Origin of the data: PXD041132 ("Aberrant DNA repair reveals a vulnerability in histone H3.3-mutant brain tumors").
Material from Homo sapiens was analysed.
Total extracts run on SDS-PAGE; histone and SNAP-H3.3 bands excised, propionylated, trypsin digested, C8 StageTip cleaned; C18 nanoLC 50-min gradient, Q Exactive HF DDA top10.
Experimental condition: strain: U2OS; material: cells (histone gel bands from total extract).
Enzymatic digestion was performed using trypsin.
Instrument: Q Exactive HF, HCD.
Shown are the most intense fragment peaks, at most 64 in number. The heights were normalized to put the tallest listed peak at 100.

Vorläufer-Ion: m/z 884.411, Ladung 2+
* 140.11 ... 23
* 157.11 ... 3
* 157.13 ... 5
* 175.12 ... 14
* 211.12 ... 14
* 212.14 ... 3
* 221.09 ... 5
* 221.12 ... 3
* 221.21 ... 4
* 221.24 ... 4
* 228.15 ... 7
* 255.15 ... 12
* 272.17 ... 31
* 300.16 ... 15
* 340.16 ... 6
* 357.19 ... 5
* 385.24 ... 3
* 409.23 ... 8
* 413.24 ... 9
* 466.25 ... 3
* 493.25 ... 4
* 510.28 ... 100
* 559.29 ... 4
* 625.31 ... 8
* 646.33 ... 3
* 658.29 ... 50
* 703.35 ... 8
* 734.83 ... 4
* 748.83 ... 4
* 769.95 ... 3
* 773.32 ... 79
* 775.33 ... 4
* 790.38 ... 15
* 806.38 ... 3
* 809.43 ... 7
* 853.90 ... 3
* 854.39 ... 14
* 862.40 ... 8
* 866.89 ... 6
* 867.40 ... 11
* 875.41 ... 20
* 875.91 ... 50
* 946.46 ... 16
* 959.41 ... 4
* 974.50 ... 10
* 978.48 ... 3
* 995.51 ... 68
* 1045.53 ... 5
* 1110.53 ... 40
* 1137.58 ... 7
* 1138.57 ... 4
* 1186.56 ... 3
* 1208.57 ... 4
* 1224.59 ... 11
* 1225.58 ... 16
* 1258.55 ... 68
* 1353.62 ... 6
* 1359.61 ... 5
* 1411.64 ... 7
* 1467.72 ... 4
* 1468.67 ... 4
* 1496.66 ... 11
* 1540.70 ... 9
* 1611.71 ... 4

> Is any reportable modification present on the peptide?
Yes - propionylation on K8.

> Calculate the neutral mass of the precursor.
The expression (m/z − 1.00728) × 2 evaluates to 1766.807 Da.

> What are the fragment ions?
175.12 = y1, 272.17 = y2, 409.23 = y3, 510.28 = y4, 625.31 = y5, 809.43 = y6, 995.51 = y7, 1110.53 = y8, 1411.64 = y10, 228.15 = b2, 357.19 = b3, 658.29 = b5, 773.32 = b6, 959.41 = b7, 1258.55 = b9, 1359.61 = b10, 1496.66 = b11, 748.83 = b11^2, 157.11 = y1-H2O, 255.15 = y2-NH3, 493.25 = y4-NH3, 978.48 = y7-NH3, 211.12 = b2-NH3, 340.16 = b3-NH3, 1468.67 = a11, 875.41 = precursor-H2O^2, 875.91 = precursor-NH3^2, 300.16 = internal K[Propionyl]D

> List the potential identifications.
AREWDDWK[Propionyl]DTHPR (prob. 90%)

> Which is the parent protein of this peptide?
Immunoglobulin-binding protein 1 family member C (IGBP1C, A0A1W2PR95), residues 319 to 331; the same sequence is also encoded elsewhere (other genes: 1).

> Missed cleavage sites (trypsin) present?
Cleavage did not occur after R2; the total is 1.

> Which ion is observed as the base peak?
The signal at m/z 510.28 corresponds to y4, namely the last 4 residues (THPR), charge 1+.